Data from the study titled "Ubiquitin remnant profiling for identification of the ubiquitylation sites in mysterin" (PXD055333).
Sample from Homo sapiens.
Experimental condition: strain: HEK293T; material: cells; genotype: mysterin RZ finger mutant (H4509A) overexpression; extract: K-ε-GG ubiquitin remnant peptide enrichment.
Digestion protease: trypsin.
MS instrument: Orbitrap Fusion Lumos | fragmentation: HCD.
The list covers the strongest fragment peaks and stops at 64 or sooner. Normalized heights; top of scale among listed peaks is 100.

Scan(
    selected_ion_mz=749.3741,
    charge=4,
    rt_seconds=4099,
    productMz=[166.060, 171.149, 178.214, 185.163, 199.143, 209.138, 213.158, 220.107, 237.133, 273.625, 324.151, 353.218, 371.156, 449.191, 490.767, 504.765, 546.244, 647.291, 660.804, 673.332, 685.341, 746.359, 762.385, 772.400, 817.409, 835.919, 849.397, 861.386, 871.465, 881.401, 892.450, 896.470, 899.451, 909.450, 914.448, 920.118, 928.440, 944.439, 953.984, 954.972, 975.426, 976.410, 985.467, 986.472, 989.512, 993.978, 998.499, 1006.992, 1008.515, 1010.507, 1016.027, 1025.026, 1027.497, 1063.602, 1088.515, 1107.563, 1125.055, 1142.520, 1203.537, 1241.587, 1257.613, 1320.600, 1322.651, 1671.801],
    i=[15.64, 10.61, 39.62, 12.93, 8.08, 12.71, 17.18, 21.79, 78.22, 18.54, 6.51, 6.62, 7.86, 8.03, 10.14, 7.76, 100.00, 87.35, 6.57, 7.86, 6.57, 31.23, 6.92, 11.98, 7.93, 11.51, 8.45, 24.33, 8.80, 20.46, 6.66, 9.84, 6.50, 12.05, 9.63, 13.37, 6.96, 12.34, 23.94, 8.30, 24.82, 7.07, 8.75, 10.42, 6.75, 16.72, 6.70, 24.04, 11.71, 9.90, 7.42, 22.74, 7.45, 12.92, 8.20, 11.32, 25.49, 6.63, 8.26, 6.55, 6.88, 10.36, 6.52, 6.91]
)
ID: VHPEGK[+114.0429]FVVDVDKNIDINDVTPNC[+57.0215]R, probability 0.99
Elemental formula: C128H204N38O43S; Calculated monoisotopic mass: 2993.4665 Da; Share of listed intensity explained: 60%; Cleavages seen: 13 of 24; Source protein: 26S proteasome regulatory subunit 8 (PSMC5, P62195); Observed mass: 2993.467 Da; Residues the ladder does not order: V1-H2, P3-K6, D10-I15, N23-R25
Peak identities: int. VV-CO 171.149; int. VV 199.143; a2 209.138; b2 237.133; y4++ 273.625; y5++ 324.151; y3 449.191; b8++ 504.765; y4 546.244; y5 647.291; int. PEGK[+114.0429]F 673.332; y6 746.359; b6 762.385; int. PEGK[+114.0429]FV 772.400; y7 861.386; b15++ 896.470; b7 909.450; y23+++ 920.118; y16++ 944.439; b16++ 953.984; y8 975.426; y17-NH3++ 985.467; y17++ 993.978; b8 1008.515; y9 1088.515; b19++ 1125.055; y10 1203.537; y21-H2O++ 1257.613